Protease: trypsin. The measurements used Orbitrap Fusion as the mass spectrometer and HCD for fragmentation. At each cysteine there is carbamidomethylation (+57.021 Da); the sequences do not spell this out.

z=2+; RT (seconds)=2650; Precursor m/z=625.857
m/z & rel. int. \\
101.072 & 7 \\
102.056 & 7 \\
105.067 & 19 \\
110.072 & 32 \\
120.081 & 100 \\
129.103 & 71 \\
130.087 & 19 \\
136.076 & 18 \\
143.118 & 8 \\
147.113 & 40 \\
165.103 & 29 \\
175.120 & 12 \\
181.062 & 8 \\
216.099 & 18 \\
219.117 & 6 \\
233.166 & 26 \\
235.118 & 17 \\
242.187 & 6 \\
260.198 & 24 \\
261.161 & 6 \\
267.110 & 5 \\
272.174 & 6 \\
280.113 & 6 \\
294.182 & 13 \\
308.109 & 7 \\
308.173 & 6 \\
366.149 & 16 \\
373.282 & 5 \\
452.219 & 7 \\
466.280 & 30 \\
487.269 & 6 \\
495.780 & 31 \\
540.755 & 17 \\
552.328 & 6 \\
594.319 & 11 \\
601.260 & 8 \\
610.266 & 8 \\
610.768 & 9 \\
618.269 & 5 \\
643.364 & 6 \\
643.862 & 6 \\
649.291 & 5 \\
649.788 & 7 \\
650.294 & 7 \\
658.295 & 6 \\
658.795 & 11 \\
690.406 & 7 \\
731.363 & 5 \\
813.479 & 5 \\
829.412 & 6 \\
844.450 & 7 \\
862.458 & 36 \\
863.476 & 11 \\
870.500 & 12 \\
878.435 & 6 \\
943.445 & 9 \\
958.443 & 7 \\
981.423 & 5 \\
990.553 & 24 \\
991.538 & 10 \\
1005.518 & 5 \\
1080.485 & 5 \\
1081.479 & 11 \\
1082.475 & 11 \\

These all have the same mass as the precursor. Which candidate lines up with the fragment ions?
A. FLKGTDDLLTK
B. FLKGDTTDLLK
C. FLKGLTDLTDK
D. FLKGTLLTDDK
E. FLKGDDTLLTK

B = FLKGDTTDLLK. b and y ions that find a matching peak: 6 for A, 10 for B, 6 for C, 6 for D and 7 for E.

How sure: secure, 99%
Matched peaks:
m/z 120.081: Imm-F
m/z 129.103: y1-H2O+
m/z 130.087: y1-NH3+
m/z 147.113: y1+
m/z 233.166: a2+
m/z 242.187: y2-H2O+
m/z 260.198: y2+
m/z 261.161: b2+
m/z 373.282: y3+
m/z 487.269: y9-NH3++
m/z 495.780: y9++
m/z 552.328: y10++
m/z 690.406: y6+
m/z 844.450: y8-H2O+
m/z 862.458: y8+
m/z 878.435: b8+
m/z 990.553: y9+